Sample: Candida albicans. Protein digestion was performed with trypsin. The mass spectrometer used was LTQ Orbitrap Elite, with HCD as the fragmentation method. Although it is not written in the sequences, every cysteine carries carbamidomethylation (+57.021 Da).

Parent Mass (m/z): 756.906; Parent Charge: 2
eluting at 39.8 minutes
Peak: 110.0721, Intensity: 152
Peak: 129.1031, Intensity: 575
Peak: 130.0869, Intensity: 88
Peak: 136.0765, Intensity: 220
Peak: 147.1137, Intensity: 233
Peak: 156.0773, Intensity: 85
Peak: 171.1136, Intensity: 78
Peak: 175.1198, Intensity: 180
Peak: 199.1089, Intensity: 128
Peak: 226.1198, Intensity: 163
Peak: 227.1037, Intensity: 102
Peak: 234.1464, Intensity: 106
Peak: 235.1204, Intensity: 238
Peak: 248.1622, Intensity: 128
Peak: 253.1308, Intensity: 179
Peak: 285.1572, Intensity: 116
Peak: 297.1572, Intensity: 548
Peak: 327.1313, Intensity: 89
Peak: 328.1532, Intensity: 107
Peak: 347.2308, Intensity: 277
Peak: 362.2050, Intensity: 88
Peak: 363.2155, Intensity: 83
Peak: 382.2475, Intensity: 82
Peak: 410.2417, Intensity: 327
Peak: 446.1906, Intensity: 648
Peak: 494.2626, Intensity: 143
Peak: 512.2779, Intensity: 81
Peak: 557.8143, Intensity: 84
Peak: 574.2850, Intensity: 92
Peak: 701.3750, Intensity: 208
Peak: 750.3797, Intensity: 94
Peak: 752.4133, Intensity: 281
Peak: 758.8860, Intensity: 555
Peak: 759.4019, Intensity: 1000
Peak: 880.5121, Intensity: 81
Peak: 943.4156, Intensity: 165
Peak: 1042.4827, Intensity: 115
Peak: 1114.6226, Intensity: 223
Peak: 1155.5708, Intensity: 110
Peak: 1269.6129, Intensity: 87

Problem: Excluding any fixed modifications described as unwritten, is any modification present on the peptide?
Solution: No.

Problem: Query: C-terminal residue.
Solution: Residue: arginine (R).

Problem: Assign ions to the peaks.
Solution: 175.1198 -> y1 +R; 752.4133 -> y6; 880.5121 -> y7 +K; 1114.6226 -> y9 +PH; 557.8143 -> y9²⁺; 227.1037 -> b2 +PE; 328.1532 -> b3 +T; 199.1089 -> a2; 110.0721 -> H immonium; 136.0765 -> Y immonium

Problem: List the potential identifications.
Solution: PETAPHKPYVAFR
ID confidence: confident

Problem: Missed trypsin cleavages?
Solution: None were missed.